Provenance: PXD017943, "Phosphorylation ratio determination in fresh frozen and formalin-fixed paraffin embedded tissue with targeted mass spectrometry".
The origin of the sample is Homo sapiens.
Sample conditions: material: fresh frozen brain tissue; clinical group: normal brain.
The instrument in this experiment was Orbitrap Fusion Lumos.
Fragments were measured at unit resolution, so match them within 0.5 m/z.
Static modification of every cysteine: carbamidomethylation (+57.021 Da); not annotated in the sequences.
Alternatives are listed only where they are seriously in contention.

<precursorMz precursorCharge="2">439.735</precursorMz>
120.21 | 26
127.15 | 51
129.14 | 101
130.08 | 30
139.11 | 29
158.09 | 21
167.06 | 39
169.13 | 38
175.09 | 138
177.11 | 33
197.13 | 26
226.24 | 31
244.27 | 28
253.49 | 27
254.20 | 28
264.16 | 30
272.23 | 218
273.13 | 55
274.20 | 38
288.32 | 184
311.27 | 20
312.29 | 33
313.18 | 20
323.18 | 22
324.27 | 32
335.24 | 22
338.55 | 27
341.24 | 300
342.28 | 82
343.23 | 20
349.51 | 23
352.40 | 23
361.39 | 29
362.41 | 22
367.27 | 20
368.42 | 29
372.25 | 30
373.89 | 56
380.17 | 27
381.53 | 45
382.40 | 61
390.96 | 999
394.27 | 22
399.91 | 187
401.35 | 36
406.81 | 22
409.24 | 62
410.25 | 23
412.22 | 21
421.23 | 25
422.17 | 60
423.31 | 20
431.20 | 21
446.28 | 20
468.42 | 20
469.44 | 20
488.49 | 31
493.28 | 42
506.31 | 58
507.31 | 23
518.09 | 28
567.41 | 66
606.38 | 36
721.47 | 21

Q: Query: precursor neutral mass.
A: The value is 877.455 Da, the product of (m/z − 1.00728) and 2.

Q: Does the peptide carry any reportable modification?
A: Yes, the following: phosphorylation on T5.

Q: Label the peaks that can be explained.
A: 175.09 = y1, 272.23 = y2, 254.20 = y2-H2O, 567.41 = y5-H3PO4, 197.13 = b2-NH3, 409.24 = b4-NH3, 606.38 = b6-H3PO4, 129.14 = a1, 390.96 = precursor-H3PO4^2+, 410.25 = b4-NH3 isotope

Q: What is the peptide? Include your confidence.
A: RGLVT[+79.9663]PR
How sure: 0.95

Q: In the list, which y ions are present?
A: y1 and y2.